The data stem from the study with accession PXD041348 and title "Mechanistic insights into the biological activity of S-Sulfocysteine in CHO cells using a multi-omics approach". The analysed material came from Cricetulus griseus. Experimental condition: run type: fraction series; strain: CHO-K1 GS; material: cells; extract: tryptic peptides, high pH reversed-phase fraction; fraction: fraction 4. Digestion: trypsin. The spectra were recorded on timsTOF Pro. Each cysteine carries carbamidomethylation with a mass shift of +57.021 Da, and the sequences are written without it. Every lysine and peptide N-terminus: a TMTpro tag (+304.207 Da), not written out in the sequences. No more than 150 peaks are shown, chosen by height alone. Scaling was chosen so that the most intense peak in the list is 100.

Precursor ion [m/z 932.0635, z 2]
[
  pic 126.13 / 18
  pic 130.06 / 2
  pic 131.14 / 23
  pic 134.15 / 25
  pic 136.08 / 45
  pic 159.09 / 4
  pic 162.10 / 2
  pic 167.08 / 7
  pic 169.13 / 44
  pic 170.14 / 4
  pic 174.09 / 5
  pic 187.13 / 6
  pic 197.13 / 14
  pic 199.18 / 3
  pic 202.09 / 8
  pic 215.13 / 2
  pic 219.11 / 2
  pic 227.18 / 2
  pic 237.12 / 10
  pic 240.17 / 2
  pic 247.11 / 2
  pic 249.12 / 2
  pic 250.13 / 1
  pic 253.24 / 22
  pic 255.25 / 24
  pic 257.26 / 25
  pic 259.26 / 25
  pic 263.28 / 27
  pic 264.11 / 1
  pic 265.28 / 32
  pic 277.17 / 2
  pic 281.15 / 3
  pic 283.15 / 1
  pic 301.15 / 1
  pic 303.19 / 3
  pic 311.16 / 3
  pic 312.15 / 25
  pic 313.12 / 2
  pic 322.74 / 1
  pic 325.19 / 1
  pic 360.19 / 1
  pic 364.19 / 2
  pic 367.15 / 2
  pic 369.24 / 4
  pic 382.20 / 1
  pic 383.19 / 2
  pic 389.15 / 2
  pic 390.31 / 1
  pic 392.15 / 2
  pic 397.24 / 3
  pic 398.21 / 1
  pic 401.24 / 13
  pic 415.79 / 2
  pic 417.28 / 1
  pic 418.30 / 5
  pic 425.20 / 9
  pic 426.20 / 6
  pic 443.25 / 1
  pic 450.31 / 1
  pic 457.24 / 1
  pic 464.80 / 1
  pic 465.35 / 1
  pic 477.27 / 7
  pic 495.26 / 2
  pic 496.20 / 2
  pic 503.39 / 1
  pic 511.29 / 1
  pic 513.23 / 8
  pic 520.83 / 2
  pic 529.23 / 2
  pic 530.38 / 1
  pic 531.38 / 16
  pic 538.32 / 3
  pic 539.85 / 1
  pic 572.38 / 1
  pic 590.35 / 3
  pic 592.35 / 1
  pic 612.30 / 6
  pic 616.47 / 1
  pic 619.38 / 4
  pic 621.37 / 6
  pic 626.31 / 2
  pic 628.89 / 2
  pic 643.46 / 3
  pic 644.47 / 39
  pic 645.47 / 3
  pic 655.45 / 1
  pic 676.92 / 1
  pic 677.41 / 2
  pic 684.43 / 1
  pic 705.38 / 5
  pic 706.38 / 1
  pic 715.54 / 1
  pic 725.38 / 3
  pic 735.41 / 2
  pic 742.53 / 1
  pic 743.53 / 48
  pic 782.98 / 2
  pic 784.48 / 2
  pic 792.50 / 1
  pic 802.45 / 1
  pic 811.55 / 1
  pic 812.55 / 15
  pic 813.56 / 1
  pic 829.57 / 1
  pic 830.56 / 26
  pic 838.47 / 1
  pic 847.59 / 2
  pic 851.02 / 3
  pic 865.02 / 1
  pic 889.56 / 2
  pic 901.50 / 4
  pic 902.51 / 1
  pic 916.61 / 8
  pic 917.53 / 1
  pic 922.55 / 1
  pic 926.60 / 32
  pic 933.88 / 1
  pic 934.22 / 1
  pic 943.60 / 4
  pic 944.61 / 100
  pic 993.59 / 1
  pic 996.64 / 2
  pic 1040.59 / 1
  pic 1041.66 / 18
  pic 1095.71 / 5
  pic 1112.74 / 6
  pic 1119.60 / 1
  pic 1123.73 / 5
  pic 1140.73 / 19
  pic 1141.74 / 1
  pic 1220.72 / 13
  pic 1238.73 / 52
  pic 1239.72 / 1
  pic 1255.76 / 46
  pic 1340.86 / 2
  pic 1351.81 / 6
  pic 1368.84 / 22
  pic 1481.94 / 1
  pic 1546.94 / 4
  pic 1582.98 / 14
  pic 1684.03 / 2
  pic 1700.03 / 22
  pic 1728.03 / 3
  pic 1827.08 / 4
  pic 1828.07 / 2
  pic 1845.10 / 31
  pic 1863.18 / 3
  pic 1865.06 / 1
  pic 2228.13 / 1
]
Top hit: LLIVSNPVDILTYV (leaning, 65%); else ILIVSNPVDILTYV (doubtful, 25%); else IIIVSNPVDILTYV (doubtful, 10%)
These differ only by I and L, which have the same mass.
Neutral mass: 1862.112 Da
Labelled peaks (best match):
mz,ion
281.15,y2
418.30,b1
531.38,b2
644.47,b3
743.53,b4
830.56,b5
944.61,b6
1041.66,b7
1140.73,b8
1255.76,b9
1368.84,b10
1582.98,b12
364.19,y3-H2O
477.27,y4-H2O
590.35,y5-H2O
705.38,y6-H2O
901.50,y8-H2O
812.55,b5-H2O
926.60,b6-H2O
1238.73,b9-NH3
1351.81,b10-NH3
1728.03,b13-H2O
503.39,a2
616.47,a3
715.54,a4
916.61,a6
169.13,int. PV-CO
197.13,int. PV
199.18,int. LI-CO
227.18,int. LI
301.15,int. VSN
312.15,int. PVD
443.25,int. DILT
538.32,int. PVDIL
136.08,Imm-Y
126.13,reporter ion
131.14,reporter ion
134.15,reporter ion
645.47,b3 13C
706.38,y6-H2O 13C
813.56,b5-H2O 13C
902.51,y8-H2O 13C
1141.74,b8 13C